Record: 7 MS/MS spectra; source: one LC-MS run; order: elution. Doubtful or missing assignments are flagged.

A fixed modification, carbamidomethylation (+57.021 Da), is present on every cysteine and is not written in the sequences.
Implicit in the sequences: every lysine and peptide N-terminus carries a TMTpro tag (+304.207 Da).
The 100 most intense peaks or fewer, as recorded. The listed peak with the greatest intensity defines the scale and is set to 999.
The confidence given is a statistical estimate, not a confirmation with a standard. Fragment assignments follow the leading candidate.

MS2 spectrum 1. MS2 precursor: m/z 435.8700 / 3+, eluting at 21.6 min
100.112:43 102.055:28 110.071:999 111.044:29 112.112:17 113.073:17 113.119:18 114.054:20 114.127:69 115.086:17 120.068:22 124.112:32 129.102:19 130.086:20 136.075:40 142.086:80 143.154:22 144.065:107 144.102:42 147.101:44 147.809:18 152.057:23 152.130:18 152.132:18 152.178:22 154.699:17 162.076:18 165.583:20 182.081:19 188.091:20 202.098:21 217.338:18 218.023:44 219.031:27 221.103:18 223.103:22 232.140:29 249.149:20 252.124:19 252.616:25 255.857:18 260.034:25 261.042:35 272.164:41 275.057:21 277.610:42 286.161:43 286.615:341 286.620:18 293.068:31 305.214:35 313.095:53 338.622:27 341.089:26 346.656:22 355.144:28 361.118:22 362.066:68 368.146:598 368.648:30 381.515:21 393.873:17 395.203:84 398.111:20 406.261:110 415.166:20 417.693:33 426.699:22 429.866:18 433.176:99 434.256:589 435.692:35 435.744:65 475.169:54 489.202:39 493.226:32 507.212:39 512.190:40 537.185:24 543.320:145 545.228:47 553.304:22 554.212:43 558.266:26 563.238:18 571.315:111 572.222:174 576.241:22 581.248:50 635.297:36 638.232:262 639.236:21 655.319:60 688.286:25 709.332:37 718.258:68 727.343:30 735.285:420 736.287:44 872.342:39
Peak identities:
m/z 102.055: Imm-E
m/z 110.071: Imm-H
m/z 136.075: Imm-Y
m/z 182.081: y1
m/z 286.161: b2++
m/z 305.214: intact tag
m/z 313.095: internal PY[Phospho]-CO
m/z 341.089: internal PY[Phospho]
m/z 368.146: y5++
m/z 368.648: y5++ iso1
m/z 395.203: y3
m/z 398.111: internal PY[Phospho]G
m/z 406.261: a1
m/z 429.866: p-H2O+++
m/z 434.256: b1
m/z 543.320: a2
m/z 553.304: b2-H2O
m/z 554.212: internal PY[Phospho]GR
m/z 571.315: b2
m/z 638.232: y4
m/z 639.236: y4 iso1
m/z 718.258: y5-NH3
m/z 735.285: y5
m/z 736.287: y5 iso1
m/z 872.342: y6
Candidates, best first:
1. EHPY[Phospho]GRY, likely
2. EHPYGRY[Phospho], long shot
The doubt is over which residue is modified.

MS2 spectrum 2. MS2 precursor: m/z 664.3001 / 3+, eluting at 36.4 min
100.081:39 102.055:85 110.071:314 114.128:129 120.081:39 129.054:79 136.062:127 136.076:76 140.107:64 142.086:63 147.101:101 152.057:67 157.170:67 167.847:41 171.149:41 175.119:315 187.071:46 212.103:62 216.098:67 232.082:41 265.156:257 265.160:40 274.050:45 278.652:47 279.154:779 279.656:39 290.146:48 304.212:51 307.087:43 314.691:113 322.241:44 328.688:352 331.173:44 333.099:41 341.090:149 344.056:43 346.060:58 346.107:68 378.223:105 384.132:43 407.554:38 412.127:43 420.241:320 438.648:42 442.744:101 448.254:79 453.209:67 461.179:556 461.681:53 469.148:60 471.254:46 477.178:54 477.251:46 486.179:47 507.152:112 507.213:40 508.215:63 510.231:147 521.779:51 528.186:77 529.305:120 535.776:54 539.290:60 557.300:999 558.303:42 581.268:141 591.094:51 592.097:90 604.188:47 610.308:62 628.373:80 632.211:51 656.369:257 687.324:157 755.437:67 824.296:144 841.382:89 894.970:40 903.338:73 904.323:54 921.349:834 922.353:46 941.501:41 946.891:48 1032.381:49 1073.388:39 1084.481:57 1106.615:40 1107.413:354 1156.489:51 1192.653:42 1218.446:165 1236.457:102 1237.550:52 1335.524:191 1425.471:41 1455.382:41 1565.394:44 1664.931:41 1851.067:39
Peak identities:
m/z 102.055: Imm-E
m/z 110.071: Imm-H
m/z 136.076: Imm-Y
m/z 175.119: y1
m/z 187.071: internal EG
m/z 279.154: b2++
m/z 279.656: b2++ iso1
m/z 290.146: y2
m/z 328.688: b3++
m/z 341.090: internal PY[Phospho]
m/z 378.223: b4++
m/z 412.127: internal PY[Phospho]A
m/z 420.241: b1
m/z 442.744: b5++
m/z 453.209: y3
m/z 461.179: y7++
m/z 461.681: y7++ iso1
m/z 469.148: internal PY[Phospho]AG
m/z 471.254: b6++
m/z 510.231: y4
m/z 529.305: a2
m/z 535.776: b7++
m/z 539.290: b2-H2O
m/z 557.300: b2
m/z 558.303: b2 iso1
m/z 581.268: y5
m/z 628.373: a3
m/z 632.211: internal PY[Phospho]AGY
m/z 656.369: b3
m/z 755.437: b4
m/z 824.296: y6
m/z 903.338: y7-H2O
m/z 904.323: y7-NH3
m/z 921.349: y7
m/z 922.353: y7 iso1
m/z 941.501: b6
m/z 1032.381: y8-H2O
m/z 1107.413: y9
m/z 1218.446: y10-H2O
m/z 1236.457: y10
m/z 1335.524: y11
Candidates, best first:
1. DHVVEGEPY[Phospho]AGYDR, near certain
Monoisotopic mass: 1989.8794 Da
Protein's organism: Homo sapiens

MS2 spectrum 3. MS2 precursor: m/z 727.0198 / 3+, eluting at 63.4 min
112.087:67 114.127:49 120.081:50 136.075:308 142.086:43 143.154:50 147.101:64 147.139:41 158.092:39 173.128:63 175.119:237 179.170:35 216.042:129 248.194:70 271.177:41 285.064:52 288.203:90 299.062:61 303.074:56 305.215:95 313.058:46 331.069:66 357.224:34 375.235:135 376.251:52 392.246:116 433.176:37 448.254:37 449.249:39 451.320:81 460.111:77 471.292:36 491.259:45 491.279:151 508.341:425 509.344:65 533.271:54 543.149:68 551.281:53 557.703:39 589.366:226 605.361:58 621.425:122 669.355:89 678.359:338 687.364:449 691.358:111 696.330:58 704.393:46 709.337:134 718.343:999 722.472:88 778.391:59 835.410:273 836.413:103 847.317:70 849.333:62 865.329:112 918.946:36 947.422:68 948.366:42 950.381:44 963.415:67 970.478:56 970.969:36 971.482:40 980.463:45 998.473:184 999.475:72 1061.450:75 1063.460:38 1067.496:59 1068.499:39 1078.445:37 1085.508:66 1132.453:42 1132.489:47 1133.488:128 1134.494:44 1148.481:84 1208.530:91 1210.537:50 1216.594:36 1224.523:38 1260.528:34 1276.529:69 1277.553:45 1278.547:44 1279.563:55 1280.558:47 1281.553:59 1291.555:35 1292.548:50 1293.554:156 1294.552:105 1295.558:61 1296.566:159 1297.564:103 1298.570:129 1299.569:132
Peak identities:
m/z 136.075: Imm-Y
m/z 216.042: Imm-Y(ph)
m/z 305.215: intact tag
m/z 392.246: b1
m/z 451.320: y1
m/z 460.111: internal SY[Phospho]E
m/z 471.292: b2-H2O
m/z 508.341: y2
m/z 509.344: y2 iso1
m/z 621.425: y3
m/z 691.358: b4
m/z 722.472: y4
m/z 778.391: b5
m/z 835.410: b6
m/z 836.413: b6 iso1
m/z 970.478: a7
m/z 971.482: a7 iso1
m/z 980.463: b7-H2O
m/z 998.473: b7
m/z 999.475: b7 iso1
m/z 1067.496: b8-H2O
m/z 1068.499: b8-H2O iso1
m/z 1085.508: b8
Candidates, best first:
1. SPSDSGYSY[Phospho]ETIGK, near certain
Monoisotopic mass: 2178.0379 Da
Protein's organism: Homo sapiens

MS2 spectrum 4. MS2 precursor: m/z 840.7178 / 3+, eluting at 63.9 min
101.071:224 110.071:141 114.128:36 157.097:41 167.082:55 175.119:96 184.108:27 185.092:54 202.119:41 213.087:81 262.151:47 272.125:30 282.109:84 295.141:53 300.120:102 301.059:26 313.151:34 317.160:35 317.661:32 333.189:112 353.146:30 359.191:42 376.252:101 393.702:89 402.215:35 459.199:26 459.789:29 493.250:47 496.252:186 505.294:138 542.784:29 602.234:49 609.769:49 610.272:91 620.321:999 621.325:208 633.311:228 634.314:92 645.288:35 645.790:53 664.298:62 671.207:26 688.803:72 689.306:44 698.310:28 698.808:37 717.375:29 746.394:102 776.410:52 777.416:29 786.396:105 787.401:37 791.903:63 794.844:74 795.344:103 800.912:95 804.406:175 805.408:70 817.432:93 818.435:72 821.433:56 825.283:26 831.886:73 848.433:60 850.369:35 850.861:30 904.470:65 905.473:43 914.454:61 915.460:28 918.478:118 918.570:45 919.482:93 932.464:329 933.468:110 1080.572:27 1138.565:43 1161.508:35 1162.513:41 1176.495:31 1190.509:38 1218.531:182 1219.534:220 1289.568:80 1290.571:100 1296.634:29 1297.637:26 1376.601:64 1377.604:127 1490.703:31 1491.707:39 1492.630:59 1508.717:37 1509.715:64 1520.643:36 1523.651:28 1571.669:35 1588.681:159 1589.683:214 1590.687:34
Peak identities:
m/z 101.071: Imm-Q
m/z 110.071: Imm-H
m/z 157.097: internal PS-CO
m/z 167.082: internal PS-H2O
m/z 175.119: y1
m/z 185.092: internal PS
m/z 213.087: internal DP
m/z 262.151: y2
m/z 282.109: internal DPS-H2O
m/z 295.141: internal PSQ-H2O
m/z 300.120: internal DPS
m/z 301.059: internal GY[Phospho]
m/z 313.151: internal PSQ
m/z 317.160: y5++
m/z 333.189: y3
m/z 376.252: b1
m/z 459.199: internal HYAS
m/z 496.252: y4
m/z 505.294: b2
m/z 609.769: y10++
m/z 620.321: b3
m/z 621.325: b3 iso1
m/z 633.311: y5
m/z 634.314: y5 iso1
m/z 645.288: y11++
m/z 645.790: y11++ iso1
m/z 671.207: internal PDSAGY[Phospho]
m/z 688.803: y12++
m/z 689.306: y12++ iso1
m/z 717.375: b4
m/z 746.394: y6
m/z 776.410: a5
m/z 777.416: a5 iso1
m/z 786.396: b5-H2O
m/z 787.401: b5-H2O iso1
m/z 794.844: y14++
m/z 795.344: y14++ iso1
m/z 804.406: b5
m/z 805.408: b5 iso1
m/z 817.432: y7
m/z 818.435: y7 iso1
m/z 904.470: a6
m/z 905.473: a6 iso1
m/z 914.454: b6-H2O
m/z 915.460: b6-H2O iso1
m/z 918.478: y8
m/z 919.482: y8 iso1
m/z 932.464: b6
m/z 933.468: b6 iso1
m/z 1161.508: y9
m/z 1162.513: y9 iso1
m/z 1218.531: y10
m/z 1219.534: y10 iso1
m/z 1289.568: y11
m/z 1290.571: y11 iso1
m/z 1376.601: y12
m/z 1588.681: y14
m/z 1589.683: y14 iso1
m/z 1590.687: y14 iso2
Candidates, best first:
1. AEDPSQPDSAGY[Phospho]TALHYASR, near certain
Monoisotopic mass: 2519.1291 Da
Protein's organism: Homo sapiens

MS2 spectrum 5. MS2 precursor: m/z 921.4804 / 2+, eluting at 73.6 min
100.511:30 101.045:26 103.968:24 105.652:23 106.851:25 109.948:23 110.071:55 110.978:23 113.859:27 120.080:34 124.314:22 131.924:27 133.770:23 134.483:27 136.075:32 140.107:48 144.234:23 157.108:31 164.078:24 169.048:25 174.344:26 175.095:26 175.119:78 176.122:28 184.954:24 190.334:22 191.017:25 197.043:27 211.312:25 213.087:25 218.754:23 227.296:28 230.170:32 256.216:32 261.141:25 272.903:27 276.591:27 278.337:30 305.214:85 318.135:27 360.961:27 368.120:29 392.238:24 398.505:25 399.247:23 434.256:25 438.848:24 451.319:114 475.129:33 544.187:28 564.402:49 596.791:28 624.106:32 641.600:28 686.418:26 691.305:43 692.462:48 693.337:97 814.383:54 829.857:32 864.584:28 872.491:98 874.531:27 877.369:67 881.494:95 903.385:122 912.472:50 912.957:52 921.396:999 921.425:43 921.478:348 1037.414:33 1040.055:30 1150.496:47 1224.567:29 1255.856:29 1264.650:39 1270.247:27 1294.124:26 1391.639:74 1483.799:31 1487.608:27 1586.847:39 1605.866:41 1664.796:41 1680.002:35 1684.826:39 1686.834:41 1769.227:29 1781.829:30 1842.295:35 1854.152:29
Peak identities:
m/z 136.075: Imm-Y
m/z 305.214: intact tag
m/z 451.319: y1
m/z 564.402: y2
m/z 692.462: y3
m/z 693.337: b4
m/z 872.491: p-H3PO4++
m/z 912.472: p-H2O++
m/z 912.957: p-NH3++
m/z 921.478: p++
m/z 1037.414: b6
m/z 1150.496: b7
m/z 1264.650: y7
m/z 1391.639: b9
Candidates, best first:
1. SADDTY[Phospho]LQLK, near certain
Monoisotopic mass: 1840.9469 Da
Protein's organism: Homo sapiens

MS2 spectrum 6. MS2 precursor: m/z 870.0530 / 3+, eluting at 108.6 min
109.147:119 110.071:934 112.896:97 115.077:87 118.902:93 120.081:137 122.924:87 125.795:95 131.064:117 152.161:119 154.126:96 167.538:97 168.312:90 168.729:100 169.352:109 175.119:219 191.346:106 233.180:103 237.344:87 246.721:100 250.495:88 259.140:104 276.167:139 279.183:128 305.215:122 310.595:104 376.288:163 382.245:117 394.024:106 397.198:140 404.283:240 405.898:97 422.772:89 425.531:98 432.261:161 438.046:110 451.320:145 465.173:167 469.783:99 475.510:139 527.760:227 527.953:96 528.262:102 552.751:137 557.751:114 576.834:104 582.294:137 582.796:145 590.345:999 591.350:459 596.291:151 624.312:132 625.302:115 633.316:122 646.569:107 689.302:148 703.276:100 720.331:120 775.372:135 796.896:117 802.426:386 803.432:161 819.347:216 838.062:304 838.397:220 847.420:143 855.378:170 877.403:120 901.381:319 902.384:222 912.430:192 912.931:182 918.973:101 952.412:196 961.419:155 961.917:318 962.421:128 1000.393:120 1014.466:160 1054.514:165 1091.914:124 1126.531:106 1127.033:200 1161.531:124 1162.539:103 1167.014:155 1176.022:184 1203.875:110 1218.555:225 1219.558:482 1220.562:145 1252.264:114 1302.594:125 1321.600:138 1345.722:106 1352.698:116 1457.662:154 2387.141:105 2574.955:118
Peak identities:
m/z 110.071: Imm-H
m/z 120.081: Imm-F
m/z 175.119: y1
m/z 259.140: y2-NH3
m/z 276.167: y2
m/z 305.215: intact tag
m/z 376.288: a1
m/z 404.283: b1
m/z 465.173: internal DPDH
m/z 527.760: b7++
m/z 528.262: b7++ iso1
m/z 590.345: b3
m/z 591.350: b3 iso1
m/z 596.291: b8++
m/z 689.302: y5
m/z 703.276: internal PDHDHT
m/z 802.426: b5
m/z 803.432: b5 iso1
m/z 901.381: y7-H3PO4
m/z 902.384: y7-H3PO4 iso1
m/z 1014.466: y8-H3PO4
m/z 1054.514: b7
m/z 1161.531: y9-H3PO4
m/z 1162.539: y9-H3PO4 iso1
m/z 1218.555: y10-H3PO4
Candidates, best first:
1. VADPDHDHTGFLT[Phospho]EY[Phospho]VATR, near certain
Monoisotopic mass: 2607.1369 Da
Protein's organism: Homo sapiens

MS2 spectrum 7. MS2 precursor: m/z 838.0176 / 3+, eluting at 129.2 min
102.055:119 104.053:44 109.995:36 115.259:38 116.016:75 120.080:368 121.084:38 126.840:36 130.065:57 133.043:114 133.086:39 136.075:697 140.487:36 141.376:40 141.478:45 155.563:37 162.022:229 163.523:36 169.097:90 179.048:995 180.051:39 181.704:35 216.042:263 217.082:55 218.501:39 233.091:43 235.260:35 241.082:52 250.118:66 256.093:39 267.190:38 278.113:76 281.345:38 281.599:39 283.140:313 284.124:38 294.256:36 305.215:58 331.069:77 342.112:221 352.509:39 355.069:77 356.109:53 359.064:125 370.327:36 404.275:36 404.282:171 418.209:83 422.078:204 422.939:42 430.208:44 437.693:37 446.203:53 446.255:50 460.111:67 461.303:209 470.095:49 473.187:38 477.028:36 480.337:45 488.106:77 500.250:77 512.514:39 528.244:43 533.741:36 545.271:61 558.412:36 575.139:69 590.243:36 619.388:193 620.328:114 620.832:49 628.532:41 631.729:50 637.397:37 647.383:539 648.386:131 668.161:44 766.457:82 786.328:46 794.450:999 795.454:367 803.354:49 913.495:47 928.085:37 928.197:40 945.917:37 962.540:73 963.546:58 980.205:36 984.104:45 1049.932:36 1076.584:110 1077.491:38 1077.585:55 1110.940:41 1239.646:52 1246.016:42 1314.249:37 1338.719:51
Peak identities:
m/z 102.055: Imm-E
m/z 120.080: Imm-F
m/z 121.084: Imm-F iso1
m/z 133.043: Imm-C(cam)
m/z 136.075: Imm-Y
m/z 169.097: internal PA
m/z 179.048: y1
m/z 180.051: y1 iso1
m/z 216.042: Imm-Y(ph)
m/z 217.082: internal SE
m/z 250.118: internal NY-CO
m/z 278.113: internal NY
m/z 283.140: internal PAN
m/z 305.215: intact tag
m/z 331.069: internal Y[Phospho]S
m/z 342.112: y2
m/z 359.064: internal DY[Phospho]
m/z 404.282: b1
m/z 430.208: internal FPAN
m/z 446.203: internal PANY
m/z 460.111: internal Y[Phospho]SE
m/z 461.303: b2
m/z 470.095: internal EDY[Phospho]-H2O
m/z 473.187: internal VEED
m/z 488.106: internal EDY[Phospho]
m/z 545.271: internal PANYV
m/z 575.139: internal EDY[Phospho]S
m/z 619.388: a3
m/z 647.383: b3
m/z 648.386: b3 iso1
m/z 766.457: a4
m/z 794.450: b4
m/z 795.454: b4 iso1
m/z 962.540: b6
m/z 963.546: b6 iso1
m/z 1076.584: b7
m/z 1077.585: b7 iso1
m/z 1239.646: b8
m/z 1338.719: b9
Candidates, best first:
1. VGWFPANYVEEDY[Phospho]SEYC, toss-up
2. VGWFPANYVEEDYSEY[Phospho]C, long shot
3. VGWFPANYVEEDYS[Phospho]EYC, long shot
The doubt is over which residue is modified.
Protein's organism: Homo sapiens

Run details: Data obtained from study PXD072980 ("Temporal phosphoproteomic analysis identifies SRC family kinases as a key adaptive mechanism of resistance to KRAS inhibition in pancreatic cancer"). Species: Homo sapiens. Experimental condition: strain: SU.86.86; material: pancreatic cancer cells. The sample was digested using trypsin. Spectra were acquired by HCD fragmentation; the instrument was Orbitrap Exploris 480.